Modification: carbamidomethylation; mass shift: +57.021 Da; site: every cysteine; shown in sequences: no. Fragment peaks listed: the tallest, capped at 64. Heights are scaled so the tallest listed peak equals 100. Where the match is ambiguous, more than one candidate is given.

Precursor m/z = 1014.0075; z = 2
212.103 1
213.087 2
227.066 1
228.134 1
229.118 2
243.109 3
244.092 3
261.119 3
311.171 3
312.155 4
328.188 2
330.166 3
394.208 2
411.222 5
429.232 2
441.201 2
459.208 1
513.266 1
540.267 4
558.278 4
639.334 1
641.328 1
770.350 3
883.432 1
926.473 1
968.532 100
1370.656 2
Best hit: ETVVEVPNVTWGDIGGLQN - fairly high, 90%
Calculated mass: 2026.0007 Da | Precursor error: -0.1 ppm | Backbone bonds with an ion: 5 of 18 | Precursor neutral mass: 2026.000 Da | Specificity: one end was not made by the enzyme
Explained peaks:
212.103 1 unassigned
213.087 2 b2-H2O
227.066 1 unassigned
228.134 1 int IGG
229.118 2 unassigned
243.109 3 y2-H2O
244.092 3 y2-NH3
261.119 3 y2
311.171 3 int VPN
312.155 4 b3-H2O
328.188 2 int VVE
330.166 3 b3
394.208 2 unassigned
411.222 5 b4-H2O
429.232 2 b4
441.201 2 unassigned
459.208 1 unassigned
513.266 1 unassigned
540.267 4 b5-H2O
558.278 4 b5
639.334 1 b6-H2O
641.328 1 unassigned
770.350 3 unassigned
883.432 1 unassigned
926.473 1 unassigned
968.532 100 unassigned
1370.656 2 y13

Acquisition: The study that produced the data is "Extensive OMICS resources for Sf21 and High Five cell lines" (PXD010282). Organisms in this study: Spodoptera frugiperda and Trichoplusia ni. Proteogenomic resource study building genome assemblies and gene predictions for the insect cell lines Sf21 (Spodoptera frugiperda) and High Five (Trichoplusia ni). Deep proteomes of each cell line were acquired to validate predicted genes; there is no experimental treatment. Sample details: strain: High Five; material: cells; extract: tryptic peptides, high pH reversed-phase prefractionated; method: MaxQuant Andromeda peak list, HCD FTMS. The proteins underwent trypsin digestion. Processing: isotope clusters collapsed and converted to charge 1; other peaks left as measured.